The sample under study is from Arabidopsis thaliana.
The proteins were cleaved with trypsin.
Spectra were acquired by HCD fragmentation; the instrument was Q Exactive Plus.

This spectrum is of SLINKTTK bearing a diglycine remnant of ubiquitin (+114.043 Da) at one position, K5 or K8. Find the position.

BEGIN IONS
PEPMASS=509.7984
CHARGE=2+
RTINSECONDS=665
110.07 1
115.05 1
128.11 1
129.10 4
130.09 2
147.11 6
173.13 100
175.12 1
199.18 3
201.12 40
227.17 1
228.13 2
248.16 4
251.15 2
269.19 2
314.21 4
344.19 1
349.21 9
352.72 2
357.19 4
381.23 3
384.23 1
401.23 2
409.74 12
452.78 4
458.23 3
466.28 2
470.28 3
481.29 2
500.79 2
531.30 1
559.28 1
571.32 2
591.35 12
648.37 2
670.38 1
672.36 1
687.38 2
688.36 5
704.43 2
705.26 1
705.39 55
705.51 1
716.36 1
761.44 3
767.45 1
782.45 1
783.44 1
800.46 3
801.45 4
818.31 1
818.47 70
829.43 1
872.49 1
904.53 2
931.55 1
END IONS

With the modification at K5, the peptide reads SLINK(gg)TTK. The evidence from y1 at 147.11, y2 at 248.16 and y3 at 349.21 fits K5 and not K8.

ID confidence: near certain, 99%
Explained peaks:
- y1 +K, 147.11
- y2 +T, 248.16
- y3 +T, 349.21
- y4 +K(gg), 591.35
- y5 +N, 705.39
- y6 +I, 818.47
- y6++, 409.74
- y7 +L, 931.55
- y7++, 466.28
- b2 +SL, 201.12
- b3 +I, 314.21
- y1-H2O, 129.10
- y1-NH3, 130.09
- y5-H2O, 687.38
- y5-NH3, 688.36
- y5-H2O++, 344.19
- y6-H2O, 800.46
- y6-NH3, 801.45
- y6-NH3++, 401.23
- a2, 173.13
- parent-H2O++, 500.79
- LI-CO internal, 199.18
- LI internal, 227.17
- IN internal, 228.13
- NK(gg) internal, 357.19
- NK(gg)T internal, 458.23
- NK(gg)TT internal, 559.28
- INK(gg)T internal, 571.32